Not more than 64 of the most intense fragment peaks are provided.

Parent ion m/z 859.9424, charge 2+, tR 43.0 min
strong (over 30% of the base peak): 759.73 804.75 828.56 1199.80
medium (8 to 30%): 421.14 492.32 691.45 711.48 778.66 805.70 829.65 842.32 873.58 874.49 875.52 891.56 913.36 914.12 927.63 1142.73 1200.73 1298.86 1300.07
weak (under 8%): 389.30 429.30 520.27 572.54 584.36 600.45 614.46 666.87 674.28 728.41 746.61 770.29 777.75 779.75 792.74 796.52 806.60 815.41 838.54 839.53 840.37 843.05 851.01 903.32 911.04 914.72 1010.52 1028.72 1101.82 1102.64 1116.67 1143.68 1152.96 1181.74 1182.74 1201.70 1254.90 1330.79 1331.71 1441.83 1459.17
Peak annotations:
389.30	y3
421.14	b3
492.32	a4
520.27	b4
600.45	y11²⁺
674.28	b6-NH3
691.45	b6
778.66	y14²⁺
828.56	y7
829.65	y7 iso1
851.01	precursor-H2O²⁺
873.58	b8-H2O
874.49	b8-NH3
875.52	b8-NH3 iso1
891.56	b8
927.63	y8
1028.72	y9
1116.67	b10
1142.73	y10
1143.68	y10 iso1
1181.74	y11-H2O
1182.74	y11-NH3
1199.80	y11
1200.73	y11 iso1
1298.86	y12
1330.79	b12
1441.83	y13-NH3
Leading candidate: YPC[Carbamidomethyl]VGNTVPQTLLEK
Est. probability: 99%
Modified residues: carbamidomethylation on C3
Elemental formula: C76H123N19O24S
Precursor mass error: -0.4 ppm
Intensity explained: 55%
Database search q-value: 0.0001
From protein: Pentacotripeptide-repeat region of PRORP domain-containing protein (Tb10.389.0260, Q388S7)
Residues: 605-619
Taxon: Trypanosoma brucei
Measured neutral mass: 1717.870 Da
Order taken from the database: P2-C3, P9-Q10, T11-L12, L13-K15

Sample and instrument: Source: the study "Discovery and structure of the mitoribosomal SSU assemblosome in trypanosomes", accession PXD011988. Source organism: Trypanosoma brucei brucei TREU927. Recorded for this sample: strain: TREU927; material: affinity-purified mitoribosomal small subunit assembly intermediate. Digested with trypsin. The experiment used LTQ Orbitrap Elite as its mass spectrometer. The fragment scans are low resolution (about ±0.5 m/z).